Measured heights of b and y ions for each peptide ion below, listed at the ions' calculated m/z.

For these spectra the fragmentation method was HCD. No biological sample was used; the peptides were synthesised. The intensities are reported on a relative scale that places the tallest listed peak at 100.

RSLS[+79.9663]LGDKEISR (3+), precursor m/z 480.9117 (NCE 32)
175.119 22 y1
262.151 19 y2
316.690 23 y5^2+
374.203 8 y6^2+
375.235 51 y3
402.714 17 y7^2+
459.256 5 y8^2+
469.229 4 b8^2+
504.278 100 y4
524.223 13 b4
533.750 8 b9^2+
542.755 16 y9^2+
632.373 22 y5
694.328 9 b6
747.400 12 y6
804.421 27 y7
809.355 11 b7

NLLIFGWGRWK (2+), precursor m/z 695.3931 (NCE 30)
147.113 8 y1
228.134 47 b2
333.192 2 y2
341.218 79 b3
454.302 12 b4
468.746 6 y7^2+
489.293 2 y3
525.288 3 y8^2+
546.315 11 y4
581.830 25 y9^2+
732.394 13 y5
789.415 50 y6
936.484 100 y7
1049.568 65 y8
1162.652 34 y9

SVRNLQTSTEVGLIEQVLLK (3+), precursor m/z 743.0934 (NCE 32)
147.113 24 y1
187.108 2 b2
260.197 28 y2
343.209 5 b3
349.701 7 b6^2+
373.281 24 y3
400.225 13 b7^2+
421.771 5 y7^2+
443.741 2 b8^2+
457.252 5 b4
472.349 14 y4
478.313 1 y8^2+
556.358 2 y10^2+
558.786 14 b10^2+
570.336 13 b5
600.408 16 y5
608.320 5 b11^2+
636.831 11 b12^2+
693.373 6 b13^2+
698.394 46 b6
729.451 69 y6
799.442 28 b7
814.436 2 b15^2+
842.535 68 y7
886.474 55 b8
928.000 4 b17^2+
955.619 25 y8
987.522 15 b9
1012.640 100 y9
1111.708 26 y10
1116.564 59 b10
1215.633 9 b11
1240.751 7 y11
1272.654 23 b12
1341.799 5 y12
1385.738 6 b13

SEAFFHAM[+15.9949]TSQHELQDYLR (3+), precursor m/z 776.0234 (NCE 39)
175.119 55 y1
217.082 100 b2
288.119 67 b3
288.203 9 y2
435.187 9 b4
451.266 54 y3
537.272 7 y8^2+
566.293 15 y4
582.256 6 b5
644.818 7 y10^2+
694.352 22 y5
695.341 13 y11^2+
719.315 10 b6
790.352 8 b7
807.436 54 y6
936.479 41 y7
1073.537 27 y8
1288.628 9 y10
1389.676 7 y11

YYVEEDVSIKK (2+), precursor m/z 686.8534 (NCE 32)
147.113 8 y1
275.208 24 y2
327.134 100 b2
388.292 8 y3
426.202 10 b3
474.256 3 y8^2+
475.324 23 y4
523.790 14 y9^2+
555.245 3 b4
574.392 19 y5
605.322 10 y10^2+
689.419 15 y6
799.314 2 b6
818.462 29 y7
947.504 66 y8
1046.573 87 y9
1209.636 12 y10

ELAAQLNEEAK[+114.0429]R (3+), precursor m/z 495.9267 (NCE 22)
175.119 7 y1
243.134 14 b2
244.651 3 y3^2+
309.172 3 y4^2+
314.171 3 b3
373.693 5 y5^2+
417.257 7 y2
430.715 25 y6^2+
487.257 68 y7^2+
488.294 21 y3
513.267 5 b5
551.286 69 y8^2+
586.805 81 y9^2+
617.337 22 y4
622.323 100 y10^2+
626.351 3 b6
678.865 3 y11^2+
740.394 2 b7
746.379 17 y5
860.422 17 y6
869.436 1 b8
973.506 10 y7
1069.516 1 b10

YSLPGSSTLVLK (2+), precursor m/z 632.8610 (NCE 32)
147.113 5 y1
251.103 22 b2
260.197 6 y2
359.265 3 y3
451.271 67 y9^2+
472.349 2 y4
507.813 6 y10^2+
573.397 2 y5
660.429 3 y6
747.461 7 y7
804.483 21 y8
901.535 100 y9
1014.619 5 y10
1101.651 4 y11

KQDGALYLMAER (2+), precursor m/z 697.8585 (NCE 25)
175.119 48 y1
257.161 19 b2
304.162 5 y2
372.188 52 b3
375.199 10 y3
500.246 24 b5
506.239 24 y4
613.330 29 b6
619.323 29 y5
633.811 48 y11^2+
776.394 10 b7
782.387 57 y6
895.471 43 y7
966.508 10 y8
1020.518 5 b9
1023.529 90 y9
1138.556 100 y10
1220.598 19 b11
1266.615 95 y11

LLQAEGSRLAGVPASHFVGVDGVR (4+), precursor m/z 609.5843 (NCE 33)
175.119 23 y1
227.175 41 b2
329.179 3 y9^3+
331.209 84 y3
355.234 13 b3
414.219 3 y12^3+
426.271 2 b4
446.236 24 y4
447.242 5 y13^3+
493.264 35 y9^2+
536.780 15 y10^2+
545.304 10 y5
572.299 5 y11^2+
602.326 89 y6
620.825 68 y12^2+
627.674 19 y19^3+
670.359 7 y13^2+
670.689 16 y20^3+
694.368 55 y21^3+
698.870 3 y14^2+
699.367 5 b7
701.394 100 y7
734.389 3 y15^2+
737.054 69 y22^3+
774.749 17 y23^3+
790.931 4 y16^2+
848.462 90 y8
868.981 3 y17^2+
941.008 6 y19^2+
985.521 13 y9
1005.529 5 y20^2+
1041.048 4 y21^2+
1072.553 9 y10
1143.591 4 y11
1240.643 13 y12

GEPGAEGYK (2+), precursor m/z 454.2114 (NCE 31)
147.113 3 y1
187.071 11 b2
361.179 100 y7^2+
367.198 5 y3
412.183 2 b5
496.240 2 y4
567.277 5 y5
624.299 22 y6
721.352 38 y7

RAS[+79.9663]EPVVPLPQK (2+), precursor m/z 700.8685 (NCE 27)
147.113 9 y1
228.146 9 b2
275.171 2 y2
372.224 100 y3
395.144 2 b3
410.192 2 b7^2+
458.718 4 b8^2+
485.308 4 y4
524.186 15 b4
582.361 54 y5
681.429 6 y6
720.308 10 b6
819.376 65 b7
877.551 18 y8
1006.593 9 y9
1029.513 65 b9
1173.592 5 y10
1254.624 6 b11

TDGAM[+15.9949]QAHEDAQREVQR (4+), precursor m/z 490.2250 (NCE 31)
175.119 15 y1
217.082 43 b2
274.103 8 b3
402.246 2 y3
423.209 8 y10^3+
443.746 61 y7^2+
446.888 9 y11^3+
489.575 2 y12^3+
501.260 21 y8^2+
531.289 3 y4
538.586 45 y13^3+
562.266 22 y14^3+
565.781 33 y9^2+
581.273 100 y15^3+
619.615 63 y16^3+
634.311 86 y10^2+
669.829 73 y11^2+
733.858 47 y12^2+
807.376 8 y13^2+